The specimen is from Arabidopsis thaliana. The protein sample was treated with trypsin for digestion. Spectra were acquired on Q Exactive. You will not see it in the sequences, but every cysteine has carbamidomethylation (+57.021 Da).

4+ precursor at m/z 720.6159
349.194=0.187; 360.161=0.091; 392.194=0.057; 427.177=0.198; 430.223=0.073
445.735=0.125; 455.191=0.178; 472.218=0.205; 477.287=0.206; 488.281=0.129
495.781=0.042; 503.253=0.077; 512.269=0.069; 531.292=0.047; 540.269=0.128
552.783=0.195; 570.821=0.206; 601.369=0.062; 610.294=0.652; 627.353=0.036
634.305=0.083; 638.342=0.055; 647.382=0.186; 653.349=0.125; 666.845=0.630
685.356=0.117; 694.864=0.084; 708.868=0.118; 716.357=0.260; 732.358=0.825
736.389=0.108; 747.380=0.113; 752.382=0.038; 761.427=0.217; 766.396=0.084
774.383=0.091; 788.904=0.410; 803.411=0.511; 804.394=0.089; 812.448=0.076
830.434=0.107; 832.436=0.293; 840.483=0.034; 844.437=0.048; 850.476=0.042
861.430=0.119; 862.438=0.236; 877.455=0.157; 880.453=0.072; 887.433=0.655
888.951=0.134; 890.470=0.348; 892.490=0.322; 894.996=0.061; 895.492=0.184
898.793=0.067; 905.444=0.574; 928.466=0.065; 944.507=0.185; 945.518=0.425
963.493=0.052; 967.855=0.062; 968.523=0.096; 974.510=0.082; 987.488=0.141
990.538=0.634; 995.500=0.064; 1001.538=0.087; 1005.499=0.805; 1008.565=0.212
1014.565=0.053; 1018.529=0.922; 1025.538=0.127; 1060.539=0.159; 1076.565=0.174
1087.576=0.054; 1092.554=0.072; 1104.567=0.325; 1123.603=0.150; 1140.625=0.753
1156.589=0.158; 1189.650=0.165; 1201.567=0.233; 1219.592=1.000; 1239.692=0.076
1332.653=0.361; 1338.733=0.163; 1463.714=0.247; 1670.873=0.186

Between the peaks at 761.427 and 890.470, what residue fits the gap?
A gap of 129.043 fits glutamate (E), residue mass 129.043.

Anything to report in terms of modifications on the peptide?
The answer is no.

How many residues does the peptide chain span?
Number of residues: 25.

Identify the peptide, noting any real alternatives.
WGLDPKEKAMFLMIDVDENVAKSSR (prob. 99%)

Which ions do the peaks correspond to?
360.16: internal MID; 445.74: y8^2; 472.22: b4; 477.29: y4; 503.25: y9^2; 531.29: y5-NH3; 552.78: y10^2; 610.29: y11^2; 647.38: y6; 666.85: y12^2; 685.36: y18^3; 708.87: b12^2; 716.36: parent-NH3^4; 732.36: y13^2; 761.43: y7; 774.38: b13^2; 788.90: y14^2; 803.41: y21^3; 844.44: b22^3; 862.44: y15^2; 890.47: y8; 963.49: y17^2; 987.49: y9-H2O; 995.50: b17^2; 1005.50: y9; 1018.53: y18-H2O^2; 1025.54: b9; 1104.57: y10; 1156.59: b10; 1201.57: y11-H2O; 1219.59: y11; 1332.65: y12; 1463.71: y13

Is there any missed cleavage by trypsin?
Missed cleavages: 3; C-terminal to K6, K8 and K22.